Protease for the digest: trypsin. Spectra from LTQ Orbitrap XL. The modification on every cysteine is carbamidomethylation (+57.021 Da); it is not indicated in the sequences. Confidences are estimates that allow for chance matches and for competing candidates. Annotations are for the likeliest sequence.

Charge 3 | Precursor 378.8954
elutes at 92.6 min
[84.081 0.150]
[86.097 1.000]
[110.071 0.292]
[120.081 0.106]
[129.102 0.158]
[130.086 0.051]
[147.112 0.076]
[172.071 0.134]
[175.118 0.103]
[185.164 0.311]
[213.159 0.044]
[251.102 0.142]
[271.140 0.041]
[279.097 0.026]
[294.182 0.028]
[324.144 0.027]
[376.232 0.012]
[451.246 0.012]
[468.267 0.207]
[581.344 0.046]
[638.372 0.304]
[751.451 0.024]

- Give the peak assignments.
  {"175.118": "y1 +R", "468.267": "y4 +GHV", "581.344": "y5 +I", "638.372": "y6 +G", "751.451": "y7 +I", "376.232": "y7^2", "213.159": "b2 +LV", "185.164": "a2", "172.071": "int GN", "271.140": "int VGN", "86.097": "immonium L/I", "110.071": "immonium H"}

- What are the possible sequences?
  LVGNIGIGHVR
Confidence in the match: 99%
Alternatives: n/a

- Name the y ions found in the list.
  y1, y4, y5, y6 and y7.

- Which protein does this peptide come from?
  Amidophosphoribosyltransferase (purF, Q88LD5), residues 63 to 73.

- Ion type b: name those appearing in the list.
  b2.